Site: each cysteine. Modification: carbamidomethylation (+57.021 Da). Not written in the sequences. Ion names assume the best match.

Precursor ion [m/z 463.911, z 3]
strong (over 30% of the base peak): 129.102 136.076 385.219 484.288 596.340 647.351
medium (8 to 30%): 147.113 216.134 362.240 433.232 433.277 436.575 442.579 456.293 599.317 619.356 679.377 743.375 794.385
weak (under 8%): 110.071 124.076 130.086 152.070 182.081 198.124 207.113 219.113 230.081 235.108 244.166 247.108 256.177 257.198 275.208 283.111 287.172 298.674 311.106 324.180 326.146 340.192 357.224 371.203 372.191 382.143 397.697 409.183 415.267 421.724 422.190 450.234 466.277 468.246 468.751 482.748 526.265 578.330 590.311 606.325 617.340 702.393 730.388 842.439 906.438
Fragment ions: 147.113 [y1 +K], 275.208 [y2 +K], 362.240 [y3 +S], 433.277 [y4 +A], 596.340 [y5 +Y], 298.674 [y5^2+], 743.375 [y6 +M(ox)], 372.191 [y6^2+], 906.438 [y7 +Y], 256.177 [b2 +RV], 385.219 [b3 +E], 484.288 [b4 +V], 647.351 [b5 +Y], 324.180 [b5^2+], 794.385 [b6 +M(ox)], 397.697 [b6^2+], 129.102 [y1-H2O], 130.086 [y1-NH3], 257.198 [y2-H2O], 415.267 [y4-H2O], 578.330 [y5-H2O], 679.377 [y6-CH4SO], 340.192 [y6-CH4SO^2+], 842.439 [y7-CH4SO], 466.277 [b4-H2O], 730.388 [b6-CH4SO], 357.224 [a3], 456.293 [a4], 619.356 [a5], 442.579 [p-CH4SO^3+], 198.124 [int. SK-H2O], 207.113 [int. YA-CO], 216.134 [int. SK], 235.108 [int. YA], 283.111 [int. YM(ox)-CO], 287.172 [int. ASK], 311.106 [int. YM(ox)], 382.143 [int. M(ox)YA], 450.234 [int. YASK], 136.076 [immonium Y]
Sequences that fit:
1) RVEVYM(ox)YASKK - 0.99
Mods: oxidation on M6
Chemical formula: C62H100N16O18S
Theoretical neutral mass: 1388.7122 Da
Share of listed intensity explained: 87%
Backbone bonds with an ion: 9 of 10
Residues whose order the peaks leave open: R1-V2

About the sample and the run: Organism(s): Prevotella intermedia ATCC 25611 = DSM 20706. Conditions of this sample: strain: ATCC 25611. The peptides come from proteins digested with trypsin. For these measurements the instrument was Orbitrap Fusion Lumos.